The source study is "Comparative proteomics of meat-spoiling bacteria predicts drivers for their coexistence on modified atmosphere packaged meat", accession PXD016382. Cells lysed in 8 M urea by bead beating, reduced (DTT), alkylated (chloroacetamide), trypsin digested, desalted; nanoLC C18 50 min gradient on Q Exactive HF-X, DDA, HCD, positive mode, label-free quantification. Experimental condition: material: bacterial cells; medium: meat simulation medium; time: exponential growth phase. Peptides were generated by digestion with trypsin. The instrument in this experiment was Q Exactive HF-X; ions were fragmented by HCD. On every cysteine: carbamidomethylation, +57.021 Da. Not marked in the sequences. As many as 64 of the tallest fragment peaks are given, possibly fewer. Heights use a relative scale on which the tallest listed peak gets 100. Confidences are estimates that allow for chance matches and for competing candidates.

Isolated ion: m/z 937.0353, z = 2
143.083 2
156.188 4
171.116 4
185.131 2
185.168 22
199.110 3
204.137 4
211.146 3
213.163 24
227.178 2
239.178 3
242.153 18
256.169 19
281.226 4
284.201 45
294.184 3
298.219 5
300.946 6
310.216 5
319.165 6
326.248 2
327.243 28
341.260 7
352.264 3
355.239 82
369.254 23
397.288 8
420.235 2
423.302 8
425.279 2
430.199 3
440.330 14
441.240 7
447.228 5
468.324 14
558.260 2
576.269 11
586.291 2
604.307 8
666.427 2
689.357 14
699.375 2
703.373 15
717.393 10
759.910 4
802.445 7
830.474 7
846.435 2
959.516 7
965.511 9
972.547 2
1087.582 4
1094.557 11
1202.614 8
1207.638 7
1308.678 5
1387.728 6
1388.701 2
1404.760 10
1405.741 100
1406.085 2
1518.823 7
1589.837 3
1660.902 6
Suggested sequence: IVAALPTLEYILEQN(deam)GK (prob. 50%); alternatively IVAALPTIEYILEQN(deam)GK (prob. 50%)
Measured neutral mass: 1872.056 Da
Peak assignments under the best match:
- 143.083: internal AA
- 171.116: internal VA
- 185.131: internal AL
- 185.168: a2+
- 199.110: internal PT
- 204.137: y2+
- 211.146: internal LP
- 213.163: b2+
- 227.178: internal IL
- 242.153: internal VAA
- 256.169: internal AAL
- 284.201: b3+
- 319.165: y3+
- 327.243: a4+
- 355.239: b4+
- 425.279: internal LPTL
- 430.199: y4-NH3+
- 440.330: a5+
- 441.240: internal PTLE
- 447.228: y4+
- 468.324: b5+
- 558.260: y5-H2O+
- 576.269: y5+
- 604.307: internal PTLEY
- 666.427: b7+
- 689.357: y6+
- 703.373: y12++
- 717.393: internal PTLEYI
- 759.910: y13++
- 802.445: y7+
- 965.511: y8+
- 1094.557: y9+
- 1207.638: y10+
- 1308.678: y11+
- 1387.728: y12-H2O+
- 1388.701: y12-NH3+
- 1405.741: y12+
- 1518.823: y13+
- 1660.902: y15+